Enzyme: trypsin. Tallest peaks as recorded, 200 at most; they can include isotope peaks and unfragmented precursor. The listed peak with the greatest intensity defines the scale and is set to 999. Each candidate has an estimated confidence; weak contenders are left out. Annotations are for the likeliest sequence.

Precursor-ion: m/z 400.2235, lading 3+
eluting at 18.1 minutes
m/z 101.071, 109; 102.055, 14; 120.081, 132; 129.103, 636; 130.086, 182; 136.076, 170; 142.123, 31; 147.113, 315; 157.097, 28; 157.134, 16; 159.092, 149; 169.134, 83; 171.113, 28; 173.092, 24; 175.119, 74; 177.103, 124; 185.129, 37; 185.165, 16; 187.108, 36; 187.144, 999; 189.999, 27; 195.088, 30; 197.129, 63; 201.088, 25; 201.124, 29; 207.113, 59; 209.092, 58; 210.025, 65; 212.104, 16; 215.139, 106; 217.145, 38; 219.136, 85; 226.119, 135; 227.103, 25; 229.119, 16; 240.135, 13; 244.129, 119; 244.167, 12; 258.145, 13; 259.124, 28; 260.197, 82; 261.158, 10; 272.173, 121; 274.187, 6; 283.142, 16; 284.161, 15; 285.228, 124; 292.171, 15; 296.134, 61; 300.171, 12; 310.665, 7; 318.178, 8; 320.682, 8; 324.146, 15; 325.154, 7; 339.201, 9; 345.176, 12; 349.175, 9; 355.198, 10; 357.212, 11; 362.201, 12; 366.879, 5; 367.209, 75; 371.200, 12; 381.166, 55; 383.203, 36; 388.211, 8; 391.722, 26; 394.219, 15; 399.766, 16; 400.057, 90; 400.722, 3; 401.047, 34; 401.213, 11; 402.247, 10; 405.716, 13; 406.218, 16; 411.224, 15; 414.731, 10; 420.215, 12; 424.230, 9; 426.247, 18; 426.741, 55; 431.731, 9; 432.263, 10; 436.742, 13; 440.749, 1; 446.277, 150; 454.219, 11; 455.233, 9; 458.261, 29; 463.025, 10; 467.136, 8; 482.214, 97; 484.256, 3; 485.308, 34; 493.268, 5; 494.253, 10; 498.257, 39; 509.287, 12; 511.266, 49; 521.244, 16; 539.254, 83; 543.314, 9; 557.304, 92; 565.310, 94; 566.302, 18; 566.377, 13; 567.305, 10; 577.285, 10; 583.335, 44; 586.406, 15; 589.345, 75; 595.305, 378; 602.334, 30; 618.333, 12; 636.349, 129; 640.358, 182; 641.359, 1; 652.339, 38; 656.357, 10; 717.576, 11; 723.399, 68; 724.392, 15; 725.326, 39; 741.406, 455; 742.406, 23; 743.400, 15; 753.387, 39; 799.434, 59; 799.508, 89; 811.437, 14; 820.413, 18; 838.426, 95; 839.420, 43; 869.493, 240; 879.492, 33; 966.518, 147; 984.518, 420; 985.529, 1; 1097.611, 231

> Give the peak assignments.
- 187.14: a2
- 129.10: y1-H2O
- 741.41: y6
- 984.52: y8
- 147.11: y1
- 869.49: y7
- 1097.61: y9
- 640.36: y5
- 130.09: y1-NH3
- 446.28: y3
- 159.09: imm W
- 966.52: y8-H2O
- 244.13: internal DK
- 215.14: b2
- 482.21: internal TGHW
- 260.20: y2
- 723.40: y6-H2O
- 197.13: b2-H2O
- 296.13: internal TGH
- 381.17: internal GHW
- 426.74: y7-NH3^2
- 583.34: y4
- 753.39: b7
- 195.09: internal GH
- 201.12: internal LD-CO
- 458.26: b4
- 742.41: y6 M+1
- 426.25: y7-H2O^2
- 229.12: internal LD
- 324.15: internal HW
- 394.22: precursor-H2O^3
- 292.17: y4^2
- 345.18: internal DKT
- 362.20: y6-H2O^2
- 300.17: internal WL
- 357.21: internal LDK
- 494.25: internal GHWL
- 424.23: internal KTGH
- 320.68: y5^2
- 484.26: y8-NH3^2
- 641.36: y5 M+1
- 985.53: y8 M+1

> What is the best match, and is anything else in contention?
TLDKTGHWLK 0.99

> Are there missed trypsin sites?
1 skipped, after K4.

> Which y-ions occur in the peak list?
y1, y2, y3, y4, y5, y6, y7, y8 and y9.

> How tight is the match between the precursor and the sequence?
theoretical_mz=400.2241; error=-1.6 ppm.

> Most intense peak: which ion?
m/z 187.144 is assigned as a2, that is, the first 2 residues (TL), charge 1+, minus CO.